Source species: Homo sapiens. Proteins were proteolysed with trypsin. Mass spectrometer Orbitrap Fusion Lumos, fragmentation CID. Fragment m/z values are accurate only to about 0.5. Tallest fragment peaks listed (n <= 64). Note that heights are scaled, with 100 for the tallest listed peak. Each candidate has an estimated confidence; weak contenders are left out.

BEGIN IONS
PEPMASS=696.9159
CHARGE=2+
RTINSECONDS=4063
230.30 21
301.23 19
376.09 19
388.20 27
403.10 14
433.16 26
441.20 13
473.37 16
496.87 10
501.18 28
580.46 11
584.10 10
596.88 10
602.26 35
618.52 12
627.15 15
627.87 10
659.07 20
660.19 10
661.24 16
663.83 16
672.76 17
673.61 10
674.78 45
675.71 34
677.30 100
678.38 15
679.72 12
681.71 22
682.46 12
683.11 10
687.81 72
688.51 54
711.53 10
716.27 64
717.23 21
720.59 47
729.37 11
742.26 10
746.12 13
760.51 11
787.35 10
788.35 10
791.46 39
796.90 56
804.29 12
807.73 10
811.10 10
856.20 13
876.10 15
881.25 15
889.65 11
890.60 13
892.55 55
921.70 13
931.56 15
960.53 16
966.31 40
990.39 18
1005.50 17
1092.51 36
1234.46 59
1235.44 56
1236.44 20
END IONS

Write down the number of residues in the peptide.
Residue count: 9.

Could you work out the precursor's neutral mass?
Using (m/z − 1.00728) × 2, the mass is 1391.817 Da.

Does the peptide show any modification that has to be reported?
Yes. Mods: a TMT 6/10/11-plex tag on the N-terminus and a TMT 6/10/11-plex tag on K9.

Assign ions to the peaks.
376.09 = y1; 433.16 = y2; 677.30 = y4; 791.46 = y5; 892.55 = y6; 1005.50 = y7; 1092.51 = y8; 301.23 = b1; 388.20 = b2; 501.18 = b3; 602.26 = b4; 716.27 = b5; 960.53 = b7; 687.81 = p-H2O++; 678.38 = y4 M+1; 717.23 = b5 M+1

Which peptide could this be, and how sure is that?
{"[TMT6plex]-ASLTNPFGK[TMT6plex]": "99%"}

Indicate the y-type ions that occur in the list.
y1, y2, y4, y5, y6, y7 and y8.

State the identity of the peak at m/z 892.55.
What appears at m/z 892.55 is y6, namely the last 6 residues (TNPFGK), charge 1+.